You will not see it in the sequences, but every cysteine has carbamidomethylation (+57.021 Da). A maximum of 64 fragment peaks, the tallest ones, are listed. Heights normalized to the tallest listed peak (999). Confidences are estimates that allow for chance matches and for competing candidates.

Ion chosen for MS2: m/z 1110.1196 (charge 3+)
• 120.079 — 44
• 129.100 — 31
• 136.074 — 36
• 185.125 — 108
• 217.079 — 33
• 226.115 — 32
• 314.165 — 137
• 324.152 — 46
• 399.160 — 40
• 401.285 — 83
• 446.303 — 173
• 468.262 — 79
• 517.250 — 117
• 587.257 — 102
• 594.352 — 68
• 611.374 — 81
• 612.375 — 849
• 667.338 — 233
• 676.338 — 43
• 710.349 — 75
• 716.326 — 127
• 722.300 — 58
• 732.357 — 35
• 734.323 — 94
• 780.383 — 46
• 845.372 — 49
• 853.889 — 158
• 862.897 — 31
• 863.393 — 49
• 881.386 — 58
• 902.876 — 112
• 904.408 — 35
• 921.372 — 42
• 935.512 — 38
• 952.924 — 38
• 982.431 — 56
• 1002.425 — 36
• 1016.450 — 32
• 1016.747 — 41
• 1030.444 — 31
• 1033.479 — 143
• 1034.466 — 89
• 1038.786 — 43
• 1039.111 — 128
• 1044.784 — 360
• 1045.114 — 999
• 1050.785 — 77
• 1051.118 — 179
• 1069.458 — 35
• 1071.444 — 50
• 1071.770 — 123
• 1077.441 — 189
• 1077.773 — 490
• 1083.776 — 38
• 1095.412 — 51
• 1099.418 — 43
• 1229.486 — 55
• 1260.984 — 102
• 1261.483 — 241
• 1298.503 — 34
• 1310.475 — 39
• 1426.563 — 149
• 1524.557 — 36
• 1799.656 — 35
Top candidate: LR[Label:13C(6)15N(4)]R[Label:13C(6)15N(4)]PS[Phospho]PPEPWDEEDGAS[Phospho]CSTFFGSEER[Label:13C(6)15N(4)]
Match confidence: high, 98%
Modifications: a heavy SILAC label on R2, a heavy SILAC label on R3, phosphorylation on S5, phosphorylation on S17 and a heavy SILAC label on R27; Calculated monoisotopic mass: 3327.3360 Da; Protein match: PHD and RING finger domain-containing protein 1 (PHRF1, Q9P1Y6); Location: 932-958; Taxon: Homo sapiens
Peak annotations:
b5-98	612.38
parent-98^3 13C	1077.77
y22-98^2 13C	1261.48
b11-98^2	667.34
parent-98^3	1077.44
b3	446.30
b14-98^2	853.89
y13-98	1426.56
b8	1033.48
y2	314.17
b11^2	716.33
b8^2	517.25
b14^2	902.88
y1	185.13
y5	587.26
y22-98^2	1260.98
y6	734.32
b8 13C	1034.47
b8-98^2	468.26
b5	710.35
internal PPEPWD	722.30
y7	881.39
y8	982.43
y10	1229.49
b13^2	845.37
y7-18	863.39
internal PPE	324.15
F immonium	120.08
y19-98^2	1099.42
internal PWD	399.16
b8-98	935.51
y13	1524.56
y16-98	1799.66
y9	1069.46
y11-98	1298.50
internal SE	217.08
b8-17	1016.45

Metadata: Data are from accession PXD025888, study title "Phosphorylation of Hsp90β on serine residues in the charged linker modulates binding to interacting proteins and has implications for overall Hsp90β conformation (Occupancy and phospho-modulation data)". Biological source: Homo sapiens. Mass spectrometer used: Orbitrap Fusion.